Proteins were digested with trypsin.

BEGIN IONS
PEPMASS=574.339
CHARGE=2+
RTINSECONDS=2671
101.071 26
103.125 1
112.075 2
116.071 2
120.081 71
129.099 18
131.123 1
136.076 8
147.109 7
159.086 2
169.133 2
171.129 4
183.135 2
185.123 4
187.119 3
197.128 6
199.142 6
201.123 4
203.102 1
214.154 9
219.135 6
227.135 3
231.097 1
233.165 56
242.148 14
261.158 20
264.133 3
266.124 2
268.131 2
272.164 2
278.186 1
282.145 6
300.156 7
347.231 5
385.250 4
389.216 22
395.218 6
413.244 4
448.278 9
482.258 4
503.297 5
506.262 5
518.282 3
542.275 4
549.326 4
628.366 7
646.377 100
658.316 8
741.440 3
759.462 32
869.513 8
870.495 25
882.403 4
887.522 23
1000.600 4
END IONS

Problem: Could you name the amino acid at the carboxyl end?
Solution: Lysine (K)

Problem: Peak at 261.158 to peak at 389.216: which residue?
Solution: Here the gap is 128.058, a match for glutamine (Q) with its residue mass of 128.059.

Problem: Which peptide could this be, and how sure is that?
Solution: FLQLPTTLSK, firm, 99%

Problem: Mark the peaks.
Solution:
| m/z | ion |
|---|---|
| 101.07 | imm(Q) |
| 120.08 | imm(F) |
| 201.12 | internal-LS |
| 203.10 | internal-TT |
| 214.15 | internal-LQ-CO |
| 233.17 | a2 |
| 242.15 | internal-LQ |
| 261.16 | b2 |
| 282.15 | internal-PTT-H2O |
| 300.16 | internal-PTT |
| 347.23 | y3 |
| 389.22 | b3 |
| 448.28 | y4 |
| 549.33 | y5 |
| 628.37 | y6-H2O |
| 646.38 | y6 |
| 741.44 | y7-H2O |
| 759.46 | y7 |
| 869.51 | y8-H2O |
| 870.50 | y8-NH3 |
| 887.52 | y8 |
| 1000.60 | y9 |

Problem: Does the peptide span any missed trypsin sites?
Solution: Count: 0.

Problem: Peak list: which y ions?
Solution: y3, y4, y5, y6, y7, y8 and y9.

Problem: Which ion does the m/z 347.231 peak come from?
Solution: mz=347.231; ion=y3; description=the last 3 residues (LSK), charge 1+